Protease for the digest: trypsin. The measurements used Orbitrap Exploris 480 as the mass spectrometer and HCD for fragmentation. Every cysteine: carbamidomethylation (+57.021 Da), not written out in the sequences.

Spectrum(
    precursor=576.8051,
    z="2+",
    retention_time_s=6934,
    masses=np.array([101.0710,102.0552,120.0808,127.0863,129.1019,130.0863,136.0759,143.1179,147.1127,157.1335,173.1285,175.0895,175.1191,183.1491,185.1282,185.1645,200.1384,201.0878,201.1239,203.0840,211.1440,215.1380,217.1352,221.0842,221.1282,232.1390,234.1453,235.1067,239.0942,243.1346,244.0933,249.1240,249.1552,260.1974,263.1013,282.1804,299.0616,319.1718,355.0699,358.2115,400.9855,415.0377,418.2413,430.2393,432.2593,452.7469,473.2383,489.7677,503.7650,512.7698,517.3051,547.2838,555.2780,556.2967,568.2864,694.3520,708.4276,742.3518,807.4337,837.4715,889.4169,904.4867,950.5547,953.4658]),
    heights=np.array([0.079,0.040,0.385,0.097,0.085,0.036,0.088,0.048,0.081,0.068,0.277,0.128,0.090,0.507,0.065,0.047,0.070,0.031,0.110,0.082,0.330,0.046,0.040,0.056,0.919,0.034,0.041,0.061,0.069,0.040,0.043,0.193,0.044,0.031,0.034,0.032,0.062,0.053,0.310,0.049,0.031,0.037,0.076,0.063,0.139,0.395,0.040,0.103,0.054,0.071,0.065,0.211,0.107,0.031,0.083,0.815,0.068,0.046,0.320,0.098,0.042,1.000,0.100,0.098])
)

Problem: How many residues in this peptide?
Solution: The peptide has 10 residues.

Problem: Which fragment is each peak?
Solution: 904.4867 y8, 221.1282 a2, 694.3520 y6, 183.1491 int. PL-CO, 452.7469 y8^2, 120.0808 imm(F), 211.1440 int. PL, 807.4337 y7, 173.1285 int. LS-CO, 547.2838 y5, 249.1240 b2, 432.2593 y4, 201.1239 int. LS, 175.1191 y1, 568.2864 prec-NH3^2, 235.1067 int. FD-CO, 319.1718 y3, 358.2115 int. FPL, 473.2383 int. PLFD, 232.1390 y2, 263.1013 int. FD

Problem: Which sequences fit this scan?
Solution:
* TFPLFDLSGR - 0.99